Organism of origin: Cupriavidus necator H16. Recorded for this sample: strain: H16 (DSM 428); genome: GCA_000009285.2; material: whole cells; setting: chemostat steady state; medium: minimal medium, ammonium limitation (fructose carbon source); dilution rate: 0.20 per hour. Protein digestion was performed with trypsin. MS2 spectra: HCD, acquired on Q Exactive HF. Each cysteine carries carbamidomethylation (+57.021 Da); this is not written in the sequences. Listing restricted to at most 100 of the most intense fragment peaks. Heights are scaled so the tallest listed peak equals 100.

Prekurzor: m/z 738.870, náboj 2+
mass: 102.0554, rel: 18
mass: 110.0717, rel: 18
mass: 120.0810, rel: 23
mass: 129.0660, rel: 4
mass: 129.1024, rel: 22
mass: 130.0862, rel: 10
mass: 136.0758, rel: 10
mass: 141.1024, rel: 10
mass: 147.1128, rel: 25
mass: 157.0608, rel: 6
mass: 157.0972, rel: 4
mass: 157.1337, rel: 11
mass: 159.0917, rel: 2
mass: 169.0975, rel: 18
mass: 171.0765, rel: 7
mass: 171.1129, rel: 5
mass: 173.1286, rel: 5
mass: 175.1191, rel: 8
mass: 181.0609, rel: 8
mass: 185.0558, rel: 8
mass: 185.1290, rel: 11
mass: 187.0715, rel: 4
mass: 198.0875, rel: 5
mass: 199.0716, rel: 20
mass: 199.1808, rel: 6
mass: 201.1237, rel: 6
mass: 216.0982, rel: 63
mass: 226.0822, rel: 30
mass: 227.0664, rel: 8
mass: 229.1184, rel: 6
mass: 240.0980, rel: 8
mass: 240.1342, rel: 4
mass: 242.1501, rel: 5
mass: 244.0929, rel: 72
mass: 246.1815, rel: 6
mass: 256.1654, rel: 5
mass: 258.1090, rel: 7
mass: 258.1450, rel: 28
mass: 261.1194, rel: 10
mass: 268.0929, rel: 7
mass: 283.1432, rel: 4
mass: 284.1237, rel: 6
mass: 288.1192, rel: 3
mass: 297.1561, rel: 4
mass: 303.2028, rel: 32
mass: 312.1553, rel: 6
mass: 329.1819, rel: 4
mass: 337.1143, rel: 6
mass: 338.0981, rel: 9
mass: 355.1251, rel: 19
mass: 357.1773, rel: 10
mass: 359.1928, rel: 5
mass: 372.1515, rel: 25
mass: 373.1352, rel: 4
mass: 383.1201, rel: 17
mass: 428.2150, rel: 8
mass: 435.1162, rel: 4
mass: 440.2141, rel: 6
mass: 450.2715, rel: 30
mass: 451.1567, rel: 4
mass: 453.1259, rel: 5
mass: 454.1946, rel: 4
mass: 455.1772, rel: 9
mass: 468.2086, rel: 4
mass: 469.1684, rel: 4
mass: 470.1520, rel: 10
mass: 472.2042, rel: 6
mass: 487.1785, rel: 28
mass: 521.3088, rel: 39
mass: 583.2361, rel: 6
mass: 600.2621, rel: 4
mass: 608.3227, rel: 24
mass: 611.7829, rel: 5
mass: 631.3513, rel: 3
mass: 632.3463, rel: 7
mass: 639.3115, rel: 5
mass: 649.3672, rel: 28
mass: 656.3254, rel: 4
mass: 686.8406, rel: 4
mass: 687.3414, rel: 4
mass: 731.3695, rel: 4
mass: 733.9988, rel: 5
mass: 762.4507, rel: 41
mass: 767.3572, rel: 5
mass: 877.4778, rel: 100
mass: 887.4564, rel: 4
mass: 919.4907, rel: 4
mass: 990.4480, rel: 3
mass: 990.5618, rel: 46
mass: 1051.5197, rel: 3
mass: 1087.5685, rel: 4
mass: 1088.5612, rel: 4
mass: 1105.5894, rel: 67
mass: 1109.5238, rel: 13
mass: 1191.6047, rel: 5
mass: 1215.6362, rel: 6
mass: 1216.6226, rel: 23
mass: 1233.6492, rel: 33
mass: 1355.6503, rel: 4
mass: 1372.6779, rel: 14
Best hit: NEQDIDLQAFGVK
Conf.: 0.99
Chemical formula: C64H101N17O23
Intensity explained: 69%
Backbone bonds with an ion: 11 of 12
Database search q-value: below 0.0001
Protein match: Arginine--tRNA ligase (argS, Q0KFB0)
Protein positions: 250-262
Marked peaks: 147.1128 [y1], 246.1815 [y2], 303.2028 [y3], 450.2715 [y4], 521.3088 [y5], 649.3672 [y6], 762.4507 [y7], 877.4778 [y8], 990.5618 [y9], 1105.5894 [y10], 1233.6492 [y11], 244.0929 [b2], 372.1515 [b3], 487.1785 [b4], 600.2621 [b5], 129.1024 [y1-H2O], 130.0862 [y1-NH3], 632.3463 [y6-NH3], 1087.5685 [y10-H2O], 1088.5612 [y10-NH3], 1215.6362 [y11-H2O], 1216.6226 [y11-NH3], 608.3227 [y11-H2O²⁺], 226.0822 [b2-H2O], 227.0664 [b2-NH3], 355.1251 [b3-NH3], 469.1684 [b4-H2O], 470.1520 [b4-NH3], 583.2361 [b5-NH3], 216.0982 [a2], 157.0972 [internal GV], 201.1237 [internal DI-CO], 229.1184 [internal DI], 240.0980 [internal EQ-H2O], 242.1501 [internal LQ], 258.1090 [internal EQ], 357.1773 [internal QDI], 373.1352 [internal EQD], 428.2150 [internal DLQA], 472.2042 [internal QDID], 102.0554 [Imm-E], 120.0810 [Imm-F]